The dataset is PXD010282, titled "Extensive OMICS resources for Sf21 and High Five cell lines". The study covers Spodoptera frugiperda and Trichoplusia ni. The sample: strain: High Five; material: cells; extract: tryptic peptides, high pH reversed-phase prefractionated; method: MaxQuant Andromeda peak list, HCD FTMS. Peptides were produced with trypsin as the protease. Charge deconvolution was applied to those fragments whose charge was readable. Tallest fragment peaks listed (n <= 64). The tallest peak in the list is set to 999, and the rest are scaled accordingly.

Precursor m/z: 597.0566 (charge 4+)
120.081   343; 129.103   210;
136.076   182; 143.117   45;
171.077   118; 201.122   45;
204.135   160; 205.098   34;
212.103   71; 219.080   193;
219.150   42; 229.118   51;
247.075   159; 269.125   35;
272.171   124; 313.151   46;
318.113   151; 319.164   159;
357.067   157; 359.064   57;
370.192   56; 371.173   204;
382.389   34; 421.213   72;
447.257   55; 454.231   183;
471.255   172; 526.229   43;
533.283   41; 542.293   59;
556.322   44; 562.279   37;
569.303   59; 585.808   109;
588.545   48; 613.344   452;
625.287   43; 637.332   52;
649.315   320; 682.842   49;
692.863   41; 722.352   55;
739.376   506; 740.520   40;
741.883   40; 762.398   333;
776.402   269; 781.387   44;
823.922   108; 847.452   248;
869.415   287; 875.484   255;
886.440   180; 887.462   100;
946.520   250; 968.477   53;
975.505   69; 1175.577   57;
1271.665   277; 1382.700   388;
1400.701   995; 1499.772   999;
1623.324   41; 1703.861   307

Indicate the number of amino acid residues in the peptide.
It contains 22 residues.

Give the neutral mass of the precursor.
It is 2384.197 Da, since (m/z − 1.00728) × 4 gives that value.

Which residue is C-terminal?
The residue is lysine (K).

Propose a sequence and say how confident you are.
KLDNPNGFVETSHAIISDKDGK
Certainty: high

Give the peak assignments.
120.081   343 imm F; 129.103   210 y1-H2O;
136.076   182 none; 143.117   45 none;
171.077   118 none; 201.122   45 internal IS;
204.135   160 y2; 205.098   34 internal GF;
212.103   71 internal NP; 219.080   193 none;
219.150   42 none; 229.118   51 internal LD;
247.075   159 none; 269.125   35 internal PNG;
272.171   124 none; 313.151   46 none;
318.113   151 none; 319.164   159 y3;
357.067   157 none; 359.064   57 none;
370.192   56 b7²⁺; 371.173   204 none;
382.389   34 none; 421.213   72 none;
447.257   55 y4; 454.231   183 b4-NH3;
471.255   172 b4; 526.229   43 none;
533.283   41 y10-H2O²⁺; 542.293   59 y10²⁺;
556.322   44 none; 562.279   37 y5;
569.303   59 none; 585.808   109 y11²⁺;
588.545   48 none; 613.344   452 none;
625.287   43 none; 637.332   52 none;
649.315   320 y6; 682.842   49 none;
692.863   41 none; 722.352   55 b7-NH3;
739.376   506 b7; 740.520   40 none;
741.883   40 y14-NH3²⁺; 762.398   333 y7;
776.402   269 none; 781.387   44 none;
823.922   108 y15²⁺; 847.452   248 none;
869.415   287 b8-NH3; 875.484   255 y8;
886.440   180 b8; 887.462   100 none;
946.520   250 y9; 968.477   53 b9-NH3;
975.505   69 none; 1175.577   57 none;
1271.665   277 y12; 1382.700   388 y13-H2O;
1400.701   995 y13; 1499.772   999 y14;
1623.324   41 none; 1703.861   307 y16

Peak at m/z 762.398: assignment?
m/z 762.398: y7, the last 7 residues (ISDKDGK), charge 1+.

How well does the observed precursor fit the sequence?
The theoretical value, m/z 597.0566, yields a relative error of 0.0 ppm.

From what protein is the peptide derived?
Protein 4.1 homolog isoform X1 (LOC113494423, A0A7E5VJS5, Trichoplusia ni), residues 1011 to 1032.